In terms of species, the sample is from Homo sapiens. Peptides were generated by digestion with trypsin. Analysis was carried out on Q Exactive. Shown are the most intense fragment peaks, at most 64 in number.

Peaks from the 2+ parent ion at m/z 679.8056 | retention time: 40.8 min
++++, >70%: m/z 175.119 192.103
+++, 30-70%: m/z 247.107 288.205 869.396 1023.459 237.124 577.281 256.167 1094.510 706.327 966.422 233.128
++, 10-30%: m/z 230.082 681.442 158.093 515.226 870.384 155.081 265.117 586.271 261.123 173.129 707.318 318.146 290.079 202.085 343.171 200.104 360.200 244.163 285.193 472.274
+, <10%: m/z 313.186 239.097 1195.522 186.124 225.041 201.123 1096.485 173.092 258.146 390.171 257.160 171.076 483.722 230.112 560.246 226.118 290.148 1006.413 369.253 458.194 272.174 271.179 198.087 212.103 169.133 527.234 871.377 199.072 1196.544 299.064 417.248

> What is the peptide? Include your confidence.
YTAGPYEC(+57.02)EIR
Confidence: 0.99
Other contenders: none

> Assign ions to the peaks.
internal GP at 155.081, y1-NH3 at 158.093, internal TA at 173.092, y1 at 175.119, internal AGP at 226.118, internal PY-CO at 233.128, a2 at 237.124, b2-H2O at 247.107, internal PY at 261.123, b2 at 265.117, y2-NH3 at 271.179, y2 at 288.205, b3-H2O at 318.146, internal PYE at 390.171, y3 at 417.248, y7++ at 483.722, y4-NH3 at 560.246, y4 at 577.281, y5 at 706.327, y6 at 869.396, y7 at 966.422, y8-NH3 at 1006.413, y8 at 1023.459, y9 at 1094.510, y10 at 1195.522

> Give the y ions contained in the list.
y1, y2, y3, y4, y5, y6, y7, y8, y9 and y10.

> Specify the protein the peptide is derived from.
Pregnancy-specific beta-1-glycoprotein 1 (PSG1, P11464), residues 210 to 220 (shared; other genes: 4).